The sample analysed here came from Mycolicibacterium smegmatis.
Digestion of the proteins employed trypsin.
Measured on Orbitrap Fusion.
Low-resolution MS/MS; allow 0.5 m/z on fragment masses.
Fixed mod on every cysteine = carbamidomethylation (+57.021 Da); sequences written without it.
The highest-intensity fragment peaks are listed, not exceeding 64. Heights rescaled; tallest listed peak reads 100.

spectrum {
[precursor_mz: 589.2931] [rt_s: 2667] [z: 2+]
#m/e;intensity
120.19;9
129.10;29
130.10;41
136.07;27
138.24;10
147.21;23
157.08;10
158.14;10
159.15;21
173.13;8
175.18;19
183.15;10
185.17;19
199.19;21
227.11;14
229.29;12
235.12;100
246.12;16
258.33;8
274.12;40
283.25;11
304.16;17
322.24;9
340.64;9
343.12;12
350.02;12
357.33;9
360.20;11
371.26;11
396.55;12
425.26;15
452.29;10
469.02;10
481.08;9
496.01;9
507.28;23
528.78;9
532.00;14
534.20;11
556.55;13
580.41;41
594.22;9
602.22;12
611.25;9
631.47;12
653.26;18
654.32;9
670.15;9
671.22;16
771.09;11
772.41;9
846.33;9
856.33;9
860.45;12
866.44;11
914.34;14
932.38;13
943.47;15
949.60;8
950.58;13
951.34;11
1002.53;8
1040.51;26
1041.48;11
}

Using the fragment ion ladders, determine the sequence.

Precursor neutral mass is 1176.572 Da (m/z 589.2931, charge state 2+).

y ions read from the C-terminal end; the starting point is water plus a proton (19.018):
y1 147.21: +128.19 = K/Q
y2 246.12: +98.91 = V
y3 360.20: +114.08 = N
y4 507.28: +147.08 = F
y6 856.33: +349.05 = maybe W + Y; order not shown
y7 943.47: +87.14 = S
y8 1040.51: +97.04 = P
From the last y ion up to MH+: 137.07 = H

b ions: N-terminus first, starting mass one proton (1.007):
b2 235.12: +234.11 = maybe A + Y, or F + S, or H + P, or M(+15.99) + S; order not shown
b3 322.24: +87.12 = S
b5 671.22: +348.98 = maybe W + Y; order not shown
b7 932.38: +261.16 = maybe C(+57.02) + T, or F + N, or M(+15.99) + N; order not shown
Gap from the last b ion to MH+ - H2O: 227.19 = maybe A + R, or K/Q + V, or L/I + N; order not shown

The steps fix HPS[348.98 Da]FNV(K/Q), where a mass stands for residues that they leave open.

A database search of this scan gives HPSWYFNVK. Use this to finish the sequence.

348.98 = WY (calculated 349.143)
The whole peptide comes to 1176.572 Da, against 1176.572 measured.

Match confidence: 99%
Assignments: 147.21 [y1], 246.12 [y2], 360.20 [y3], 507.28 [y4], 856.33 [y6], 943.47 [y7], 1040.51 [y8], 235.12 [b2], 322.24 [b3], 671.22 [b5], 932.38 [b7], 129.10 [y1-H2O], 130.10 [y1-NH3], 304.16 [b3-H2O], 653.26 [b5-H2O], 914.34 [b7-H2O], 580.41 [prec-H2O++], 120.19 [immonium F], 136.07 [immonium Y], 159.15 [immonium W], 654.32 [b5-H2O M+1], 1041.48 [y8 M+1]